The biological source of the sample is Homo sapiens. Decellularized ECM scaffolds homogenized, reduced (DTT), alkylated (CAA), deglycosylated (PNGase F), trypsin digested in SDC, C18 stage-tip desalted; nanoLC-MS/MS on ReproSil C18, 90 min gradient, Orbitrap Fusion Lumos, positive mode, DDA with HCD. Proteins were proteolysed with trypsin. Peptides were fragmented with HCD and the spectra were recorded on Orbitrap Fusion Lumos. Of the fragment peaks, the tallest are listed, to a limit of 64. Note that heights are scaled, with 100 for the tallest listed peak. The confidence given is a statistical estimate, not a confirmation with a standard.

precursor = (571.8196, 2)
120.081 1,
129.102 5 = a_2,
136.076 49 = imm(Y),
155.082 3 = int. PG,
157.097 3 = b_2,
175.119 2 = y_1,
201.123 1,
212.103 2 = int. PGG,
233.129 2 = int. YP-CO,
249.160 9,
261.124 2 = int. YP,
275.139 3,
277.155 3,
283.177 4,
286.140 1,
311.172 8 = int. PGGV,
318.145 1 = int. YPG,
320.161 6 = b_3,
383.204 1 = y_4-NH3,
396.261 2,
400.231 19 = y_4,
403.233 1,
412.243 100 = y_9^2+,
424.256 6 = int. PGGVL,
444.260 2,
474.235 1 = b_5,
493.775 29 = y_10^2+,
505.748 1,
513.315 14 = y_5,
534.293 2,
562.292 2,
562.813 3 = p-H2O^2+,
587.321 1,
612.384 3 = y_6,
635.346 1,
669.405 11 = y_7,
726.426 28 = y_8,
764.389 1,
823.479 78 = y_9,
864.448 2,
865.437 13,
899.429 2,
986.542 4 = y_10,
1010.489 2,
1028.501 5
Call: GVYPGGVLPGAR
Estimated probability: 99%
Modified residues: none
Theoretical neutral mass: 1141.6244 Da
Mass error: +0.2 ppm
Explained intensity: 86%
Bond coverage: 8 of 11
From protein: Elastin (ELN, P15502)
Termini: one end was not made by the enzyme